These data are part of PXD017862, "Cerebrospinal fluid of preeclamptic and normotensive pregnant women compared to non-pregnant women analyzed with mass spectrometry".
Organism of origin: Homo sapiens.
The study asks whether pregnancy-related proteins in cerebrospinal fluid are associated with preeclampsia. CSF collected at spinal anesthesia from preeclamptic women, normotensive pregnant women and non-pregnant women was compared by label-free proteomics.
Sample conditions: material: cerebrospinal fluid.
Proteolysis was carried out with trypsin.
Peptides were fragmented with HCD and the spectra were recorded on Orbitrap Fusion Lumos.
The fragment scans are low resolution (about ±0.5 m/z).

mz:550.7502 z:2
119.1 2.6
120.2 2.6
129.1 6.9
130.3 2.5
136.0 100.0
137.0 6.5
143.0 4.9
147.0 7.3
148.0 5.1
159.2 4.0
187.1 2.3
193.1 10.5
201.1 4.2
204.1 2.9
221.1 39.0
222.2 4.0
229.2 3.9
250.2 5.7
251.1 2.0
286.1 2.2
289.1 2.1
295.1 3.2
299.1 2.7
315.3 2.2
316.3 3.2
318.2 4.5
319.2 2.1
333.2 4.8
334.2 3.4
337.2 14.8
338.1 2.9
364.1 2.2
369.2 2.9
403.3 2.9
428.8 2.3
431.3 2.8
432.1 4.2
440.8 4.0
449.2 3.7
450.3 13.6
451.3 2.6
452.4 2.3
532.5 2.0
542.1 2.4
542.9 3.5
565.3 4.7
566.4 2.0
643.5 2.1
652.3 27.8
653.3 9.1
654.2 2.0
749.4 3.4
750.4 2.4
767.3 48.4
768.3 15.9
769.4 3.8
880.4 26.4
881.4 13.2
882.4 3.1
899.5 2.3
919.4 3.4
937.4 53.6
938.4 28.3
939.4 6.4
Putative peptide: YGLDSDLSCK
Conf.: near certain, 99%
Other candidates: none close
Mods: none | Chemical formula: C46H73N11O18S | Monoisotopic mass: 1099.4856 Da | Precursor error: +0.2 ppm | Explained intensity: 58% | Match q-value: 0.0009 | Protein: Pigment epithelium-derived factor (SERPINF1, P36955) | Protein positions: 253-262 | Neutral mass: 1099.486 Da | Order taken from the database: C9-K10
Interpreted peaks: 129.1 [y1-H2O], 193.1 [a2], 221.1 [b2], 250.2 [y2], 337.2 [y3], 431.3 [b4-H2O], 449.2 [b4], 450.3 [y4], 451.3 [y4 M+1], 565.3 [y5], 566.4 [y5 M+1], 652.3 [y6], 653.3 [y6 M+1], 749.4 [y7-H2O], 767.3 [y7], 768.3 [y7 M+1], 880.4 [y8], 881.4 [y8 M+1], 919.4 [y9-H2O], 937.4 [y9], 938.4 [y9 M+1]